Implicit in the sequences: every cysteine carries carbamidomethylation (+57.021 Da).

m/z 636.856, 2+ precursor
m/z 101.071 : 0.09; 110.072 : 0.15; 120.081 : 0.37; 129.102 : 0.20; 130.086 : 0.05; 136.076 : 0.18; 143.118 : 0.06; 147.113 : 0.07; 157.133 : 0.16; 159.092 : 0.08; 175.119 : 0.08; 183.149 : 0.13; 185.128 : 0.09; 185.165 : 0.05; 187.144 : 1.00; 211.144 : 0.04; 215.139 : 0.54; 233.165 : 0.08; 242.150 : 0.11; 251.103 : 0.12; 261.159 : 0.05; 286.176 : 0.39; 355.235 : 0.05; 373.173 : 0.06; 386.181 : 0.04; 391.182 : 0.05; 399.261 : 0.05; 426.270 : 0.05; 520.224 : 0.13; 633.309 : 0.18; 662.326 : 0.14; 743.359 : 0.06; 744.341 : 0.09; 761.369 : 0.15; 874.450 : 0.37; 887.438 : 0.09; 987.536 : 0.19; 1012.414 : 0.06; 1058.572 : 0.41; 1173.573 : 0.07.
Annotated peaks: 147.113: y1 +K, 391.182: y3 +S(fo)E, 520.224: y4 +E, 633.309: y5 +I, 761.369: y6 +Q, 874.450: y7 +L, 987.536: y8 +I, 1058.572: y9 +A, 215.139: b2 +TL, 286.176: b3 +A, 399.261: b4 +I, 129.102: y1-H2O, 130.086: y1-NH3, 373.173: y3-H2O, 743.359: y6-H2O, 744.341: y6-NH3, 187.144: a2, 157.133: internal LA-CO, 185.128: internal LA, 242.150: internal LQ, 355.235: internal ILQ, 426.270: internal AILQ, 101.071: immonium Q
Best candidate: TLAILQIES(fo)EK [0.90]
Modified residues: formylation on S9 | Molecular formula: C56H97N13O20 | Bond coverage: 8 of 10 | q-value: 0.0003 | Protein match: NADH dehydrogenase [ubiquinone] 1 beta subcomplex subunit 5, mitochondrial (Ndufb5, Q9CQH3) | Residues: 136-146 | Taxon: Mus musculus | Precursor neutral mass: 1271.697 Da | Residues the ladder does not order: T1-L2, S9-E10

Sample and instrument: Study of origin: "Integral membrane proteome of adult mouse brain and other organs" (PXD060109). Taxonomy: Mus musculus. Sample conditions: genotype: wild type; material: heart; extract: integral membrane fraction (carbonate-extracted); time: adult. The digestion used trypsin.